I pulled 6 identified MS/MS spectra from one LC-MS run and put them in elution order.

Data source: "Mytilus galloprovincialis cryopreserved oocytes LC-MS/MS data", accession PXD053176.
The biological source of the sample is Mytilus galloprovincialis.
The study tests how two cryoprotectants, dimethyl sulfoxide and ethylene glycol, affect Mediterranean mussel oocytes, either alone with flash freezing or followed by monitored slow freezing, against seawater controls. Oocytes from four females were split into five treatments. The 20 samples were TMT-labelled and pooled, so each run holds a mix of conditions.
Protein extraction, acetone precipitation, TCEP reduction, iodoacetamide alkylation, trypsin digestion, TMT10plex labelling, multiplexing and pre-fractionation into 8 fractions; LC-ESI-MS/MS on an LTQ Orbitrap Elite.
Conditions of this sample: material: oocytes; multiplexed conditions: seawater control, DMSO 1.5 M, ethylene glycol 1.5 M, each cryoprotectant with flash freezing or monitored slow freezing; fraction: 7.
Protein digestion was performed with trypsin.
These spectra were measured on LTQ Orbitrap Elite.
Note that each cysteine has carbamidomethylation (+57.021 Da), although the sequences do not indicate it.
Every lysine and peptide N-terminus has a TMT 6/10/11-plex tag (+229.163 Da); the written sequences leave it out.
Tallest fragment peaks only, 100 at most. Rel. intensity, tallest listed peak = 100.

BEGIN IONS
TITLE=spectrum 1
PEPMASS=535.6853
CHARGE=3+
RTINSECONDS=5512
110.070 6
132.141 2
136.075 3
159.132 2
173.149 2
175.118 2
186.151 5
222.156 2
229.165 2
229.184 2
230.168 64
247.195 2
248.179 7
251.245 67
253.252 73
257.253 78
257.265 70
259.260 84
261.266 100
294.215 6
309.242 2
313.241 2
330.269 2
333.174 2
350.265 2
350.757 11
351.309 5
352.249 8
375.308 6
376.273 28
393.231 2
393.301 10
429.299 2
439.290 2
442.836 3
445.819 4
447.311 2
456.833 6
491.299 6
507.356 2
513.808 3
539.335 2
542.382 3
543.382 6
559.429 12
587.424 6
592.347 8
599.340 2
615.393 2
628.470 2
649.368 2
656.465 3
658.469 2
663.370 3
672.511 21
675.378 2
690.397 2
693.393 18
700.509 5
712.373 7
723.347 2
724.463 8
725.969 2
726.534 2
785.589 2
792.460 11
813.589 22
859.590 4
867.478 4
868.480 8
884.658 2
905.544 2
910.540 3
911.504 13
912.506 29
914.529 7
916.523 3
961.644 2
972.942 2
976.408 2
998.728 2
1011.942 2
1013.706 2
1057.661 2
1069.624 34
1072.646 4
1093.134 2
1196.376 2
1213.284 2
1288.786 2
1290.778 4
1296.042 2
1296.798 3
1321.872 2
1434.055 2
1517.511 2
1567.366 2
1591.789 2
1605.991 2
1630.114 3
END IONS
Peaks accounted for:
376.27  y1
491.30  y2
592.35  y3
693.39  y4
792.46  y5
905.54  y6
587.42  b1
294.22  b1(2+)
700.51  b2
350.76  b2(2+)
813.59  b3
456.83  b4(2+)
1013.71  b5
507.36  b5(2+)
615.39  b7(2+)
675.38  y4-H2O
559.43  a1
672.51  a2
785.59  a3
230.17  intact tag
Leading candidate: KLLVTTDK (99%)
Mods: only the fixed ones | Theoretical neutral mass: 1604.0481 Da | Precursor error: -8.7 ppm | Share of listed intensity explained: 23%

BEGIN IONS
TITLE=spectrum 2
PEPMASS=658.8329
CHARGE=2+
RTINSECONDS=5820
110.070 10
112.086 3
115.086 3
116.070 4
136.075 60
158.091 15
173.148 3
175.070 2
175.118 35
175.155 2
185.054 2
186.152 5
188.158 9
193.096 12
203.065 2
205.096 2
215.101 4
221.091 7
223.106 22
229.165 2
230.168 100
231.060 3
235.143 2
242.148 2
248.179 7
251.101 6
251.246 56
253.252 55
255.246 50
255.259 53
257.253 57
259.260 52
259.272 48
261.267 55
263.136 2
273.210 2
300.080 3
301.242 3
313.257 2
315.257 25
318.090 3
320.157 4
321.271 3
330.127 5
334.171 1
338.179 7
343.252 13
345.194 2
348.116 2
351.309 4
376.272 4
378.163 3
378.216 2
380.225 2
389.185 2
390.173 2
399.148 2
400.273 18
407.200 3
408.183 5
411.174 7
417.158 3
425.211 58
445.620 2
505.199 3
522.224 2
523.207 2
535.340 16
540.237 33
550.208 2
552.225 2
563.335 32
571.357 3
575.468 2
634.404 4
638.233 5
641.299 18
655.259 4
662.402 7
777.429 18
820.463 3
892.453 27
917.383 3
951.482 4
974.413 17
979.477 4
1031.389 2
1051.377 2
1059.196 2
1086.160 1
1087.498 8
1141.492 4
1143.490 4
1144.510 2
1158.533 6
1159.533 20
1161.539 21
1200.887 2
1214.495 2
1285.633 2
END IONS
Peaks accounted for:
175.12  y1
338.18  y2
425.21  y3
540.24  y4
655.26  y5
974.41  y8
343.25  b1
400.27  b2
563.34  b3
662.40  b4
777.43  b5
892.45  b6
979.48  b7
158.09  y1-NH3
407.20  y3-H2O
408.18  y3-NH3
522.22  y4-H2O
523.21  y4-NH3
638.23  y5-NH3
315.26  a1
535.34  a3
634.40  a4
300.08  int DDS-H2O
318.09  int DDS
320.16  int GYV
330.13  int VDD
378.16  int YVD
417.16  int VDDS
112.09  imm. R-NH3
136.08  imm. Y
230.17  intact tag
Leading candidate: IGYVDDSYR (99%)
Mods: only the fixed ones | Theoretical neutral mass: 1315.6611 Da | Precursor error: -7.5 ppm | Share of listed intensity explained: 43%

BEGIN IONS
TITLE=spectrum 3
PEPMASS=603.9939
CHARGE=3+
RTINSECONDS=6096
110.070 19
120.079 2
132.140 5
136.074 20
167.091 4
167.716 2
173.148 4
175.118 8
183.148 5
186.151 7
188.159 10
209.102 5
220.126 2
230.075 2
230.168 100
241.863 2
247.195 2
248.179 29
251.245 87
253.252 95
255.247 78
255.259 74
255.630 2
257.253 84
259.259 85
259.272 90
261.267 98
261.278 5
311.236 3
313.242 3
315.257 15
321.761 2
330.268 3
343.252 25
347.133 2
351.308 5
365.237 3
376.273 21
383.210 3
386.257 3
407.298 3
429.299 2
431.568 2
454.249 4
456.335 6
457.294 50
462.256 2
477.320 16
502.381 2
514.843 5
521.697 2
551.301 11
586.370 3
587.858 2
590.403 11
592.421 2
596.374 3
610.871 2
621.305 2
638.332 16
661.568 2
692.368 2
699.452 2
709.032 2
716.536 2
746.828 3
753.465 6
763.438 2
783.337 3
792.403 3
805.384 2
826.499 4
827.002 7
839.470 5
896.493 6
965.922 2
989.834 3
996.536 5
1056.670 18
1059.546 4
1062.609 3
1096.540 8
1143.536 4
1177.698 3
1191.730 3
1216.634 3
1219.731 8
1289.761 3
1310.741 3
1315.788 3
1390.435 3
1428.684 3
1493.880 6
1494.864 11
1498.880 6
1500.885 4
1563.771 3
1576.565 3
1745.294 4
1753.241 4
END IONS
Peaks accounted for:
175.12  y1
383.21  y3
454.25  y4
551.30  y5
638.33  y6
1143.54  y11
343.25  b1
457.29  b2
839.47  b6
896.49  b7
1059.55  b8
621.31  y6-NH3
315.26  a1
429.30  a2
110.07  imm. H
136.07  imm. Y
230.17  intact tag
Leading candidate: LNPIGDGYISPAHAR (90%)
Mods: only the fixed ones | Theoretical neutral mass: 1808.9736 Da | Precursor error: -7.6 ppm | Share of listed intensity explained: 22%

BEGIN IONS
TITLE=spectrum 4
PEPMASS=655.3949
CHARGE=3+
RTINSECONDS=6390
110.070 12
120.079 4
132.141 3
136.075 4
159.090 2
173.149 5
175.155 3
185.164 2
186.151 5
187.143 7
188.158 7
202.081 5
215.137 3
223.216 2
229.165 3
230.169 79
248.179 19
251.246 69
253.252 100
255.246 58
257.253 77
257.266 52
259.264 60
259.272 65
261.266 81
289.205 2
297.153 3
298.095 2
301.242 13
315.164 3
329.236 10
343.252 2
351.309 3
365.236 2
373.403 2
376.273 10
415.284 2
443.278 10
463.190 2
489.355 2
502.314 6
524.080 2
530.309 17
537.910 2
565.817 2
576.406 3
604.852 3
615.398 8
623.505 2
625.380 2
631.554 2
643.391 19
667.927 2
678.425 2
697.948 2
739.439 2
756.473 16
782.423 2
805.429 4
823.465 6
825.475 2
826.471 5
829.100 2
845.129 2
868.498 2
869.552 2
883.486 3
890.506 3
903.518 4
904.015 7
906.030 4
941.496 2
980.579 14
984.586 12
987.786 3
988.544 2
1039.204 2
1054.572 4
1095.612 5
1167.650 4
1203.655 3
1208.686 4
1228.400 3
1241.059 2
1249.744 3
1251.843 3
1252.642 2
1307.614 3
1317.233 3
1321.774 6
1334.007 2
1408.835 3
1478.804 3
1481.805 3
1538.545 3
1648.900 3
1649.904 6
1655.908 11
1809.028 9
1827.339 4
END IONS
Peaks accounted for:
376.27  y1
980.58  y4
1095.61  y5
1208.69  y6
604.85  y6(2+)
1321.77  y7
329.24  b1
443.28  b2
530.31  b3
643.39  b4
756.47  b5
869.55  b6
984.59  b7
625.38  b4-H2O
739.44  b5-NH3
1054.57  b8-NH3
301.24  a1
415.28  a2
502.31  a3
615.40  a4
230.17  intact tag
Leading candidate: VNSIILDSCKK (90%)
Mods: only the fixed ones | Theoretical neutral mass: 1963.1745 Da | Precursor error: -5.9 ppm | Share of listed intensity explained: 23%

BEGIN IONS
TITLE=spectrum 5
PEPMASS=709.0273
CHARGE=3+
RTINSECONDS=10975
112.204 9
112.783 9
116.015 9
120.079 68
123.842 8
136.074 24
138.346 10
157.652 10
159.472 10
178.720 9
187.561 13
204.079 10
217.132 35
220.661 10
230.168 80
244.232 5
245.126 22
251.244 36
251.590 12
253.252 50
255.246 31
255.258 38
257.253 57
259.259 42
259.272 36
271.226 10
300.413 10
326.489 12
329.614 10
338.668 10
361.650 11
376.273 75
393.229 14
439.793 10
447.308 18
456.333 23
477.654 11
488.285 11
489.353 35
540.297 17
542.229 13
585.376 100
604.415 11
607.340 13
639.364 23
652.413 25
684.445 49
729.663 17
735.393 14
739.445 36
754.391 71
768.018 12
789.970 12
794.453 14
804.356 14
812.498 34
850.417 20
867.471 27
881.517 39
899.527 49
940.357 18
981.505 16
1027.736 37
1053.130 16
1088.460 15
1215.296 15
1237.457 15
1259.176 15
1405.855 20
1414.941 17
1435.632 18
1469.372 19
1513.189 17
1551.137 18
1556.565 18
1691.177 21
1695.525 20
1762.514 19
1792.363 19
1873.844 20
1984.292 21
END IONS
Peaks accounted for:
376.27  y1
447.31  y2
607.34  y3
735.39  y5
850.42  y6
393.23  b1
540.30  b2
639.36  b3
754.39  b4
867.47  b5
981.51  b6
120.08  imm. F
136.07  imm. Y
230.17  intact tag
Leading candidate: YFVDLNFFDGACAK (99%)
Mods: only the fixed ones | Theoretical neutral mass: 2124.0756 Da | Precursor error: -7.3 ppm | Share of listed intensity explained: 25%
Probably mixed in: LLEVQSPFLESYLK, 3+, precursor 708.74. Ions: b2 456.33, y2 489.35, b3 585.38, y3 652.41, b4 684.45, y4 739.45, b5 812.50, b6 899.53

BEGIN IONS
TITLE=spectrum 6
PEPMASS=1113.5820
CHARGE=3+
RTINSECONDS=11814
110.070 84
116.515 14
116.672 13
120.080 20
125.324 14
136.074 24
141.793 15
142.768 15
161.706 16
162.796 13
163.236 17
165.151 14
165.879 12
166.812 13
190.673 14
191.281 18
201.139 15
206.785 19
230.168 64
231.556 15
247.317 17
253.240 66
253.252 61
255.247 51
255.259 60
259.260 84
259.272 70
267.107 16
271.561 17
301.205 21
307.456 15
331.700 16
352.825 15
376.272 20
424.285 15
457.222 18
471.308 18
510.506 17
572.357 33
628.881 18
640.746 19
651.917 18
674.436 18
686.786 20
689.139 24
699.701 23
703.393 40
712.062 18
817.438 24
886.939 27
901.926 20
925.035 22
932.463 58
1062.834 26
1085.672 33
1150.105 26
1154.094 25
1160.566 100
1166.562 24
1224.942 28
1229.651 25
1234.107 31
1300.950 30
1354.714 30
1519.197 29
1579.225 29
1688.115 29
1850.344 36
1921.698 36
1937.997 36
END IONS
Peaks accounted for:
376.27  y1
674.44  y4
1085.67  y8
301.21  b1
471.31  b3
572.36  b4
703.39  b5
817.44  b6
932.46  b7
1160.57  b9
110.07  imm. H
120.08  imm. F
136.07  imm. Y
230.17  intact tag
Leading candidate: AGLTMNDIDVFEYHEAFAGQILANLK (90%)
Mods: only the fixed ones | Theoretical neutral mass: 3337.7422 Da | Precursor error: -5.4 ppm | Share of listed intensity explained: 28%